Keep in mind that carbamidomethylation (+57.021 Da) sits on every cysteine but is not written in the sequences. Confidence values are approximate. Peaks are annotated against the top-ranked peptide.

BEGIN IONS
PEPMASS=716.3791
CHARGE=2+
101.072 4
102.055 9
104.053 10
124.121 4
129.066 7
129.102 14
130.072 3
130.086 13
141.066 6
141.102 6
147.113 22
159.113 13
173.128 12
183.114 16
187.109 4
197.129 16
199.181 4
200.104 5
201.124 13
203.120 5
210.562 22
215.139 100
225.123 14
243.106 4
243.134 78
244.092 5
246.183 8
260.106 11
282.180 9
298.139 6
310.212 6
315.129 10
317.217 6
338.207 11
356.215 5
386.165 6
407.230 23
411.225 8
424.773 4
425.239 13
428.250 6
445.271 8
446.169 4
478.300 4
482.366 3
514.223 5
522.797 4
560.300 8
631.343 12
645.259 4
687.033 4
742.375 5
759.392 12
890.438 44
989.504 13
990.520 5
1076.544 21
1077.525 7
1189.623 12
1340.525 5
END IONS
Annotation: y(1) (147.113); y(2) (246.183); y(3) (317.217); y(4) (445.271); y(5) (560.300); y(6) (631.343); y(7) (759.392); y(8) (890.438); y(9) (989.504); y(10) (1076.544); y(11) (1189.623); b(2) (243.134); b(3) (356.215); y(1)-18 (129.102); y(1)-17 (130.086); y(4)-17 (428.250); y(7)-17 (742.375); b(2)-18 (225.123); b(3)-18 (338.207); b(4)-18 (425.239); a(1) (102.055); a(2) (215.139); internal SV-28 (159.113); internal LS-28 (173.128); internal LS-18 (183.114); internal SV (187.109); internal QA (200.104); internal LS (201.124); internal DQ (244.092); internal MQ (260.106); internal QAD (315.129); internal ADQA (386.165); internal MQAD (446.169); imm(Q) (101.072); imm(M) (104.053)
Peptide candidates:
#1 ELLSVMQADQAVK | 99%
Mods: none
Chemical formula: C61H106N16O21S
Backbone bonds with an ion: 11 of 12
Taxon: Cupriavidus necator
Measured neutral mass: 1430.744 Da
Residues the ladder does not order: E1-L2

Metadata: In terms of species, the sample is from Cupriavidus necator H16. The sample: strain: Re2058/pCB113 (derived from H16); material: promoter pull-down eluate from crude protein extract; medium: mineral salts medium with canola oil and urea; treatment: promoter DNA pull-down. The peptides come from proteins digested with trypsin. Measured on Q Exactive HF. The peak lists were processed by MaxQuant, which moves fragments of known charge to their 1+ m/z.